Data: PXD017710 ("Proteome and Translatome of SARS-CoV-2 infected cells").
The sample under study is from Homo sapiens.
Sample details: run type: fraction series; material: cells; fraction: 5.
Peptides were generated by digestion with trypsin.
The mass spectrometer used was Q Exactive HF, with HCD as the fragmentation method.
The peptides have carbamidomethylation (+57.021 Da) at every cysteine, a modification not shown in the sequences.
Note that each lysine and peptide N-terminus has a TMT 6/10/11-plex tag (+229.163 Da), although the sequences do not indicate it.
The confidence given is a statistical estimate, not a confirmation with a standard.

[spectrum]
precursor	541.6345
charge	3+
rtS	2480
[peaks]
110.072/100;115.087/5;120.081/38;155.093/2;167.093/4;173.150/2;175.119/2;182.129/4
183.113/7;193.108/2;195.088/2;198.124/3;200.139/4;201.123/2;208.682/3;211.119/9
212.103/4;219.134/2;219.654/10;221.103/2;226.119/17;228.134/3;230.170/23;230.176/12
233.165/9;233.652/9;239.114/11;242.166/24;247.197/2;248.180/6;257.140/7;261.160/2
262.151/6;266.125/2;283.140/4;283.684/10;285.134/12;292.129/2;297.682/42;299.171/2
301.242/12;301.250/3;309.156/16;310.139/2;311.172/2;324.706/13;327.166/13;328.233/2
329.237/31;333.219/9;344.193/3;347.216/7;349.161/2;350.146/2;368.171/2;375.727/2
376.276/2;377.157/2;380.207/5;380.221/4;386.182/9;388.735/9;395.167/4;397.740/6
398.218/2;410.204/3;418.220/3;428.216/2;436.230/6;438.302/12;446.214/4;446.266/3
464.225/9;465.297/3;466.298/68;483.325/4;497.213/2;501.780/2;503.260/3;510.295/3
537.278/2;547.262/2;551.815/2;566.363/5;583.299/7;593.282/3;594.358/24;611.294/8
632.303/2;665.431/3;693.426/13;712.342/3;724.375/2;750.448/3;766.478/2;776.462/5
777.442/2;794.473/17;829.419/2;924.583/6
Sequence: VHQVTPQTHFIS 99%
Formula: C71[13C]4H116N19[15N]O20
Monoisotopic mass: 1621.8779 Da
Precursor mass error: +2.3 ppm
Protein: PITH domain-containing protein 1 (PITHD1, Q9GZP4)
Protein positions: 200-211
Organism: Homo sapiens
Identified fragments: y2 +IS = 219.134 | y4 +HF = 503.260 | y7 +PQT = 829.419 | b1 +V = 329.237 | b2 +H = 466.298 | b2 2+ = 233.652 | b3 +Q = 594.358 | b3 2+ = 297.682 | b4 +V = 693.426 | b4 2+ = 347.216 | b5 +T = 794.473 | b5 2+ = 397.740 | b6 2+ +P = 446.266 | b7 2+ +Q = 510.295 | y2-H2O = 201.123 | b5-H2O = 776.462 | b5-NH3 = 777.442 | b5-H2O 2+ = 388.735 | b7-NH3 2+ = 501.780 | b8-H2O 2+ = 551.815 | a1 = 301.242 | a2 = 438.302 | a3 = 566.363 | a4 = 665.431 | a5 = 766.478 | internal PQ-CO = 198.124 | internal QV-CO = 200.139 | internal TH-CO = 211.119 | internal TH-H2O = 221.103 | internal PQ = 226.119 | internal QV = 228.134 | internal FI-CO = 233.165 | internal TH = 239.114 | internal HF-CO = 257.140 | internal FI = 261.160 | internal HQ = 266.125 | internal HF = 285.134 | internal TPQ-H2O = 309.156 | internal TPQ = 327.166 | internal THF-H2O = 368.171 | internal THF = 386.182 | internal HFI = 398.218 | internal TPQT = 428.216 | internal PQTH = 464.225 | internal PQTHF = 611.294 | internal PQTHFI = 724.375 | immonium H = 110.072 | immonium F = 120.081 | tag ion = 230.170